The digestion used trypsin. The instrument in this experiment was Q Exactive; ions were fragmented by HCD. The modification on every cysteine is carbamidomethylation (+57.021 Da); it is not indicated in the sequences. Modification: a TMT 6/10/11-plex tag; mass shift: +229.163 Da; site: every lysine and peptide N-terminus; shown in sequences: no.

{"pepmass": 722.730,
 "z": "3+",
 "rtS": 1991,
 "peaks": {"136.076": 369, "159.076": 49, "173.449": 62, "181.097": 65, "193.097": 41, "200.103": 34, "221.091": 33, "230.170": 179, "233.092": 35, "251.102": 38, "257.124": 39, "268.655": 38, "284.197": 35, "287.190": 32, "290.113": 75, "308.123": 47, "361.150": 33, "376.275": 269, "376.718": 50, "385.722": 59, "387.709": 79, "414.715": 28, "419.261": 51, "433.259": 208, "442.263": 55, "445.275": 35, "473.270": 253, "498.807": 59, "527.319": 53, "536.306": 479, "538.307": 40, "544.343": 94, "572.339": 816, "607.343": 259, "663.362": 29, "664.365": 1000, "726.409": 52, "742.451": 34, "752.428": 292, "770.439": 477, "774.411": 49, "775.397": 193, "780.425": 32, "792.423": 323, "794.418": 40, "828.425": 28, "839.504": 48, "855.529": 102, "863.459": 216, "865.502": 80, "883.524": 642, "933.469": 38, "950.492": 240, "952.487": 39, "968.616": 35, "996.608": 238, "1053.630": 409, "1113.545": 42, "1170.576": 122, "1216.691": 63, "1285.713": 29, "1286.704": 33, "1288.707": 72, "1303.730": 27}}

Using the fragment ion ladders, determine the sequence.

Precursor at m/z 722.730 and 3+, hence neutral mass 2165.168 Da.

y ladder (C-terminus first), start = water + proton (19.018):
y1 376.275: +357.257 = K(+229.16)
y2 536.306: +160.031 = C(+57.02)
y3 607.343: +71.037 = A
y4 664.365: +57.022 = G
y5 792.423: +128.058 = Q
y6 863.459: +71.036 = A
y7 950.492: +87.033 = S
y8 1113.545: +163.053 = Y
y9 1170.576: +57.031 = G
MH+ minus the last y ion: 995.60 = a stretch that the mass alone does not identify

Starting from a proton (1.007), the b series reads from the N-terminus:
b1 287.190: +286.183 = G with the terminal +229.16
b2 473.270: +186.080 = W
b3 572.339: +99.069 = V
b5 770.439: +198.100 = possibly P + T (order not shown)
b6 883.524: +113.085 = L/I
b7 996.608: +113.084 = L/I
b8 1053.630: +57.022 = G
b9 1216.691: +163.061 = Y
b10 1303.730: +87.039 = S

Result: GWV<198.100>LLGYSAQGACK, incomplete where a mass is shown. I and L are not distinguished.

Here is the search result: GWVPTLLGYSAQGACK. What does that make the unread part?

Gap 198.100 -> PT (198.100)
The peptide's calculated mass is 2165.171 Da.

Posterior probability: 99%
Peak assignments: 136.076 is imm(Y); 159.076 is int SA; 193.097 is int GY-CO; 200.103 is int AQ; 221.091 is int GY; 230.170 is cleaved tag; 233.092 is int YS-H2O; 251.102 is int YS; 257.124 is int AQG; 268.655 is y2++; 284.197 is int LLG; 287.190 is b1; 290.113 is int GYS-H2O; 308.123 is int GYS; 376.275 is y1; 445.275 is a2; 473.270 is b2; 536.306 is y2; 544.343 is a3; 572.339 is b3; 607.343 is y3; 664.365 is y4; 752.428 is b5-H2O; 770.439 is b5; 775.397 is y5-NH3; 792.423 is y5; 855.529 is a6; 863.459 is y6; 883.524 is b6; 933.469 is y7-NH3; 950.492 is y7; 968.616 is a7; 996.608 is b7; 1053.630 is b8; 1113.545 is y8; 1170.576 is y9; 1216.691 is b9; 1285.713 is b10-H2O; 1303.730 is b10